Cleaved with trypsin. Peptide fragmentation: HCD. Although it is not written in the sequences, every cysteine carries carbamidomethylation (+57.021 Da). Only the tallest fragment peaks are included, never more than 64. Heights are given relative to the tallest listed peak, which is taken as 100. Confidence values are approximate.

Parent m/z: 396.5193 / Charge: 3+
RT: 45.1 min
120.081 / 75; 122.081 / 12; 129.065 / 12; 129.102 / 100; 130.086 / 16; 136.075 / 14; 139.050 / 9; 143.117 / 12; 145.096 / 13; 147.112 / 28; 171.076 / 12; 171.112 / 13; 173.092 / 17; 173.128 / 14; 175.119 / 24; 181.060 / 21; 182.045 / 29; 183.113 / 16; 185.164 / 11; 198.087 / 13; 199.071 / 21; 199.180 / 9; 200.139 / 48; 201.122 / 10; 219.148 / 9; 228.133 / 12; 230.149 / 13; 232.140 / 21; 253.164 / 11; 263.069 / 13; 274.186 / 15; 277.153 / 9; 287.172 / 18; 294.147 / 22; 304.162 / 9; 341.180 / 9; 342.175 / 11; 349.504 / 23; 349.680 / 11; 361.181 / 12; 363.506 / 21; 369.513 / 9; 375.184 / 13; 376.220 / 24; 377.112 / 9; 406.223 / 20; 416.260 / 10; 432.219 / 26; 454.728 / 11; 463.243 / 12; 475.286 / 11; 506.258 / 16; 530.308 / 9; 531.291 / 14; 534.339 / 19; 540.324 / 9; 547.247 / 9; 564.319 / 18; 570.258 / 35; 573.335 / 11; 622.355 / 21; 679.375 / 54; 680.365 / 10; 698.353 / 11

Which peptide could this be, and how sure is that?
#1 DM[Oxidation]NLKFEM[Oxidation]K, probability 0.99

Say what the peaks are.
129.10 y1-H2O, 120.08 F immonium, 570.26 y4, 147.11 y1, 294.15 y2, 199.07 b2-CH4SO, 406.22 y6++, 130.09 y1-NH3, 506.26 y4-CH4SO, 375.18 p-CH4SO+++, 263.07 b2, 230.15 y2-CH4SO, 463.24 y7++, 454.73 y7-NH3++, 349.68 y5++, 698.35 y5, 377.11 b3

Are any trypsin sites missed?
Yes, 1: after K5.